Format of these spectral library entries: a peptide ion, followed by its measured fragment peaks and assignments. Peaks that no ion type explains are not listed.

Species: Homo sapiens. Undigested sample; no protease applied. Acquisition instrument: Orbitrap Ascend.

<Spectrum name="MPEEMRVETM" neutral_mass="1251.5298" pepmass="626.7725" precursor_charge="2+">
<msms>
  <ion mz="150.058" intensity="31" annotation="y1"/>
  <ion mz="201.106" intensity="33" annotation="a2"/>
  <ion mz="251.105" intensity="65" annotation="y2"/>
  <ion mz="358.143" intensity="34" annotation="b3"/>
  <ion mz="479.223" intensity="19" annotation="y4"/>
  <ion mz="501.727" intensity="21" annotation="b8²⁺"/>
  <ion mz="543.243" intensity="19" annotation="b9-H2O²⁺"/>
  <ion mz="617.763" intensity="19" annotation="p-H2O²⁺"/>
  <ion mz="766.361" intensity="80" annotation="y6"/>
  <ion mz="895.401" intensity="163" annotation="y7"/>
  <ion mz="1002.441" intensity="60" annotation="b8"/>
  <ion mz="1006.438" intensity="22" annotation="y8-H2O"/>
  <ion mz="1024.445" intensity="231" annotation="y8"/>
  <ion mz="1085.473" intensity="26" annotation="b9-H2O"/>
  <ion mz="1103.486" intensity="101" annotation="b9"/>
  <ion mz="1121.500" intensity="999" annotation="y9"/>
</msms>
</Spectrum>
Chance of being right: 99%